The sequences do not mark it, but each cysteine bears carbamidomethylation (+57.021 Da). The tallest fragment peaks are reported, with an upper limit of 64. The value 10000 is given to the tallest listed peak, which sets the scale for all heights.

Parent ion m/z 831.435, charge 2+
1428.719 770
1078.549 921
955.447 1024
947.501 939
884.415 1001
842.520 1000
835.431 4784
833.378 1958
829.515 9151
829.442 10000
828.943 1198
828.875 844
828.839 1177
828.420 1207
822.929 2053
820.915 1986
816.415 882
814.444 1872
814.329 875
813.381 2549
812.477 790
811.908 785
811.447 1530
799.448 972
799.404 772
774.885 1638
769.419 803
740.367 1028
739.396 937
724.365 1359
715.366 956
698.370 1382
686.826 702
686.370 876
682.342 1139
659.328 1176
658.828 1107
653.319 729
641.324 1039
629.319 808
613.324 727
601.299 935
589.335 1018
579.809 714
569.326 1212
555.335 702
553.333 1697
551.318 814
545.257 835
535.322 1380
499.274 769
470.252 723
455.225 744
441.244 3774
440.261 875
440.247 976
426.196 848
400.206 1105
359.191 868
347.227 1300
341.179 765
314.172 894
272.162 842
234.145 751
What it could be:
* LTQEDKTQIEELSK	90%
PTMs: none
Stretches of unproven order: Q3-K6, Q8-E11, S13-K14
Matched peaks:
1428.719 770 = b_12
1078.549 921 = n/a
955.447 1024 = n/a
947.501 939 = y_8
884.415 1001 = n/a
842.520 1000 = n/a
835.431 4784 = n/a
833.378 1958 = n/a
829.515 9151 = n/a
829.442 10000 = n/a
828.943 1198 = n/a
828.875 844 = n/a
828.839 1177 = n/a
828.420 1207 = n/a
822.929 2053 = parent-NH3^2
820.915 1986 = n/a
816.415 882 = b_7
814.444 1872 = n/a
814.329 875 = n/a
813.381 2549 = n/a
812.477 790 = n/a
811.908 785 = n/a
811.447 1530 = n/a
799.448 972 = n/a
799.404 772 = n/a
774.885 1638 = y_13^2
769.419 803 = n/a
740.367 1028 = n/a
739.396 937 = n/a
724.365 1359 = y_12^2
715.366 956 = b_6
698.370 1382 = n/a
686.826 702 = n/a
686.370 876 = n/a
682.342 1139 = n/a
659.328 1176 = n/a
658.828 1107 = n/a
653.319 729 = n/a
641.324 1039 = n/a
629.319 808 = n/a
613.324 727 = n/a
601.299 935 = n/a
589.335 1018 = n/a
579.809 714 = n/a
569.326 1212 = n/a
555.335 702 = n/a
553.333 1697 = n/a
551.318 814 = n/a
545.257 835 = n/a
535.322 1380 = n/a
499.274 769 = n/a
470.252 723 = n/a
455.225 744 = n/a
441.244 3774 = n/a
440.261 875 = n/a
440.247 976 = n/a
426.196 848 = n/a
400.206 1105 = n/a
359.191 868 = n/a
347.227 1300 = y_3
341.179 765 = n/a
314.172 894 = n/a
272.162 842 = n/a
234.145 751 = y_2
Likely interfering peptide: GSGSGSSSTAAPDSGYFK (2+, m/z 831.87): y_5 601.299, y_7 813.381, y_8 884.415, y_9 955.447

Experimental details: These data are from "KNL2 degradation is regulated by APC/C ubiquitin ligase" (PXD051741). Taxon: Arabidopsis thaliana. Experimental condition: extract: IgG bead affinity purification, in-gel tryptic digest. Digestion was done with trypsin. Note that the instrument was maXis.